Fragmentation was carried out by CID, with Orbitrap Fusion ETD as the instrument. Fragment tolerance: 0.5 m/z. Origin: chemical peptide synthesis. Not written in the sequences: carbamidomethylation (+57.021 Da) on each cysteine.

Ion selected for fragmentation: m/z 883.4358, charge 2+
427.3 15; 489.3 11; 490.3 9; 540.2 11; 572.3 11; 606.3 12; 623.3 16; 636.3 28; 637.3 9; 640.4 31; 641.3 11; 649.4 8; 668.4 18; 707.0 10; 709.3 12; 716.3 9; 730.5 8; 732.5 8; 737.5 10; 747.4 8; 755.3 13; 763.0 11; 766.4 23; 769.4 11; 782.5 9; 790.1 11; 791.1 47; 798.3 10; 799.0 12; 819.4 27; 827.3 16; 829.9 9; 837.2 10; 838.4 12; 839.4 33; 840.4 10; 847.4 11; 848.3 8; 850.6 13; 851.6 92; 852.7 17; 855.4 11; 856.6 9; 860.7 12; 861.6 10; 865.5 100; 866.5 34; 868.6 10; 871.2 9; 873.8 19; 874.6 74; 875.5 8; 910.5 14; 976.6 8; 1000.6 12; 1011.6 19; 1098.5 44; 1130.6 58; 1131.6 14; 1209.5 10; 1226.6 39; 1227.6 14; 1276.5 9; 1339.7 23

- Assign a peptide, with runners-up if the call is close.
  PSEIIQSTYQETQNK
Assignment confidence: 0.99
Next best: -

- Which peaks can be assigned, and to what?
  * 427.3 = b4
* 490.3 = y4
* 540.2 = b5
* 640.4 = a6
* 668.4 = b6
* 737.5 = b7-H2O
* 747.4 = y6
* 755.3 = b7
* 838.4 = b8-H2O
* 839.4 = b8-NH3
* 840.4 = b8-NH3 isotope
* 874.6 = prec-H2O++
* 910.5 = y7
* 1011.6 = y8
* 1098.5 = y9
* 1130.6 = b10-NH3
* 1131.6 = b10-NH3 isotope
* 1209.5 = y10-NH3
* 1226.6 = y10
* 1227.6 = y10 isotope
* 1276.5 = b11
* 1339.7 = y11